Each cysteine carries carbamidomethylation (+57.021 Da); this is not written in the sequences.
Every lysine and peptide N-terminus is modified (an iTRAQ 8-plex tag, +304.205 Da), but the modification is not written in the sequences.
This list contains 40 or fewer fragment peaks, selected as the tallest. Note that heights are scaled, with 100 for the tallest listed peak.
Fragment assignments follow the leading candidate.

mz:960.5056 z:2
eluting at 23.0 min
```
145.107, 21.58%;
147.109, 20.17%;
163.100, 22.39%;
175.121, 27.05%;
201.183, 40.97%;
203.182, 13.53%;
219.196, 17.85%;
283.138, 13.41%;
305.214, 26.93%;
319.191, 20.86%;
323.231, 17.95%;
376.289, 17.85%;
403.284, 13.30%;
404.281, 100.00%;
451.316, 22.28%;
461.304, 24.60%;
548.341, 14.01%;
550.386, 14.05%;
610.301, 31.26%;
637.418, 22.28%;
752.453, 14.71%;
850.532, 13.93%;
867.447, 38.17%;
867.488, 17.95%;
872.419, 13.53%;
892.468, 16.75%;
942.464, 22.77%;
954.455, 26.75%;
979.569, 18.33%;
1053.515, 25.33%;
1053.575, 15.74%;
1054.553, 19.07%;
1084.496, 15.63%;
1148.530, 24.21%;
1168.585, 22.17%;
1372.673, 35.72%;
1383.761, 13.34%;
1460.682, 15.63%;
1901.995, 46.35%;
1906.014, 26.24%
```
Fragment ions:
* 404.28 = b1
* 867.45 = b6
* 1372.67 = y13
* 610.30 = y5
* 175.12 = y1
* 305.21 = whole tag
* 954.46 = y9
* 1053.52 = y10
* 461.30 = b2
* 376.29 = a1
* 548.34 = b3
First choice: VGSGFDVSSAVYGSQR
Conf.: probable
Molecular formula: C76[13C]7H130N23[15N]O28 | Theoretical neutral mass: 1918.9692 Da | Precursor mass error: +14.3 ppm | Matched intensity: 39% | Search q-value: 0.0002 | Order not fixed by the main ion series: G4-D6, S8-V11, Y12-Q15

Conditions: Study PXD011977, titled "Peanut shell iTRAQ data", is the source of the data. The sample is from Arachis hypogaea. Sample details: run type: fraction series; material: shell; extract: high-pH reversed-phase peptide fraction; itraq channels: mixed treatment conditions. Protease: trypsin. Instrument for these spectra: TripleTOF 5600.